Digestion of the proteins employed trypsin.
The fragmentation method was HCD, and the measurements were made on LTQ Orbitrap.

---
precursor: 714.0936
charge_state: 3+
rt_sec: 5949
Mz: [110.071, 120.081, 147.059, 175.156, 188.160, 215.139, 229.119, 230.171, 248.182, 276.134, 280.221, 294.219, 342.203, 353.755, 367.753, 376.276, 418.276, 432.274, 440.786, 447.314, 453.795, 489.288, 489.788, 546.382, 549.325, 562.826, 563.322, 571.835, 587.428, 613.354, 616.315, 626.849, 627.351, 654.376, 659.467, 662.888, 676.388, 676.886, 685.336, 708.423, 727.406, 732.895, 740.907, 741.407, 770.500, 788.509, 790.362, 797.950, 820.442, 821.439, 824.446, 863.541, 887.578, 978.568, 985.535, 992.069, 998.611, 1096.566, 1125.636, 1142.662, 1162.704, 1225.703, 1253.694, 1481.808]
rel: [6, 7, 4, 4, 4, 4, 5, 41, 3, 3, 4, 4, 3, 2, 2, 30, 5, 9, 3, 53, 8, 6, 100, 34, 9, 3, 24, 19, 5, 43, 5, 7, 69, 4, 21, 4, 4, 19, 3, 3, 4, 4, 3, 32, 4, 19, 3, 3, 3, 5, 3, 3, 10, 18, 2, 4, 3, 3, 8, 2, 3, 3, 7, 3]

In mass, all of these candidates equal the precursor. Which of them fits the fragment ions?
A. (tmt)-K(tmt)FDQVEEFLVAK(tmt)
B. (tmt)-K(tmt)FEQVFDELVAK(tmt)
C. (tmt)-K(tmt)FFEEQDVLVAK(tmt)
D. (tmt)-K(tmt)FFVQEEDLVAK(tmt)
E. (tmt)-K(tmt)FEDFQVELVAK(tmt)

E. Matched b and y ions by option: 11 for A, 14 for B, 10 for C, 10 for D and 22 for E.

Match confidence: 99%
Assignments: Imm-F 120.08 | internal-VE 229.12 | tag ion 230.17 | internal-FQ 276.13 | b1^2 294.22 | internal-VEL 342.20 | b2^2 367.75 | y1 376.28 | b3^2 432.27 | y2 447.31 | b4^2 489.79 | y3 546.38 | b5^2 563.32 | b1 587.43 | b6^2 627.35 | y4 659.47 | b7^2 676.89 | p-17^3 708.42 | b8-17^2 732.90 | b8^2 741.41 | y5-18 770.50 | y5 788.51 | b9^2 797.95 | b3 863.54 | y6 887.58 | b4 978.57 | y7-17 998.61 | b5 1125.64 | y8 1162.70 | a6 1225.70 | b6 1253.69 | b8 1481.81